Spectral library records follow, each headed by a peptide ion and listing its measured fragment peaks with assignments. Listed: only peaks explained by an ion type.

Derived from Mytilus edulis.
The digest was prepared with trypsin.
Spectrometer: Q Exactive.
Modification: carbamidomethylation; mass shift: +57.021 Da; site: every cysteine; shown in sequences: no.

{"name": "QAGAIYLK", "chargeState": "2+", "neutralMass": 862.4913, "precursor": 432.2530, "m_z": [84.045, 84.081, 86.097, 101.071, 129.066, 129.102, 130.086, 136.075, 147.112, 172.107, 182.091, 183.076, 242.149, 242.184, 249.159, 260.196, 277.154, 310.150, 311.132, 405.211, 423.248, 536.343, 586.290, 664.402], "i": [24, 50, 100, 17, 5, 62, 28, 70, 46, 9, 4, 13, 9, 4, 25, 21, 8, 13, 11, 5, 32, 11, 15, 12], "annotation": ["immonium Q-NH3", "immonium K-NH3", "immonium L/I", "a(1)", "internal-AG", "y(1)-H2O", "y(1)-NH3", "immonium Y", "y(1)", "a(2)", "b(2)-H2O", "b(2)-NH3", "internal-GAI", "y(2)-H2O", "internal-IY-CO", "y(2)", "internal-IY", "b(4)-H2O", "b(4)-NH3", "internal-GAIY", "precursor-H2O++", "y(4)", "b(6)-H2O", "y(6)"]}
How sure: highly likely

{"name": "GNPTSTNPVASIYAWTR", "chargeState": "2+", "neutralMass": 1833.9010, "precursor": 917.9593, "m_z": [136.076, 171.112, 172.071, 175.119, 181.097, 199.107, 212.102, 241.131, 269.123, 276.166, 353.145, 370.173, 439.193, 462.245, 501.228, 533.284, 582.310, 696.344, 809.429, 832.429, 896.464, 967.501, 1008.467, 1066.571, 1145.598, 1146.598, 1163.619, 1277.661, 1378.711, 1465.745, 1566.773, 1663.861], "i": [4, 5, 2, 6, 3, 8, 1, 2, 2, 2, 4, 2, 2, 5, 6, 5, 1, 9, 5, 3, 18, 23, 1, 9, 4, 5, 100, 22, 17, 21, 8, 2], "annotation": ["immonium Y", "internal-VA", "b(2)", "y(1)", "internal-PT-H2O", "internal-PT", "internal-NP", "a(3)", "b(3)", "y(2)", "b(4)-NH3", "b(4)", "b(5)-H2O", "y(3)", "internal-PTSTN", "y(4)", "y(10)++", "y(5)", "y(6)", "y(15)++", "y(7)", "y(8)", "b(11)-H2O", "y(9)", "y(10)-H2O", "y(10)-NH3", "y(10)", "y(11)", "y(12)", "y(13)", "y(14)", "y(15)"]}
How sure: almost certain